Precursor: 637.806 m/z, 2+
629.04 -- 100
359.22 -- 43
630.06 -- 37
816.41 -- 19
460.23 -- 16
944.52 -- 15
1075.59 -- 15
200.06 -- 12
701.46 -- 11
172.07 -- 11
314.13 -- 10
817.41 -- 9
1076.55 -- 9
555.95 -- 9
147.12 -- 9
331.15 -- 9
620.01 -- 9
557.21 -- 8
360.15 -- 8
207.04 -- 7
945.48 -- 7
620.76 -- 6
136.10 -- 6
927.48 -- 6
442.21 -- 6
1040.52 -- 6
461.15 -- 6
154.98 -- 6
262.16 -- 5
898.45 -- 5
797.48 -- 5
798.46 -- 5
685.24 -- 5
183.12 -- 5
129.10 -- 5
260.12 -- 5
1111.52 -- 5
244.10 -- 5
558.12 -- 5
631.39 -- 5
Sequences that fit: {"QAMQDAGLTPDK": "99%"}
Chemical formula: C52H87N15O20S
Matched intensity: 77%
Measured neutral mass: 1273.597 Da
Order taken from the database: Q1-A2, A6-L8
Ion assignments: y1-H2O+ at 129.10 | y1+ at 147.12 | a2+ at 172.07 | b2-NH3+ at 183.12 | b2+ at 200.06 | y2-H2O+ at 244.10 | y2+ at 262.16 | b3-NH3+ at 314.13 | b3+ at 331.15 | y3+ at 359.22 | y3+ iso1 at 360.15 | y4+ at 460.23 | y4+ iso1 at 461.15 | b5-NH3+ at 557.21 | parent-H2O++ at 629.04 | b7-NH3+ at 685.24 | y7+ at 701.46 | b8-H2O+ at 797.48 | y8+ at 816.41 | y8+ iso1 at 817.41 | b9-H2O+ at 898.45 | y9-NH3+ at 927.48 | y9+ at 944.52 | y9+ iso1 at 945.48 | y10+ at 1075.59 | y10+ iso1 at 1076.55 | b11-NH3+ at 1111.52

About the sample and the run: Cell pellets lysed in SDS/DTT buffer at 60 °C, TCA/acetone precipitation, filter-aided sample preparation with Trypsin/LysC digestion; 2D-LC-MS/MS, label-free, on an Orbitrap instrument. Peptides were produced with trypsin as the protease. Instrument used: LTQ Orbitrap Elite. Fragmentation used: HCD. Fragments were measured at unit resolution, so match them within 0.5 m/z.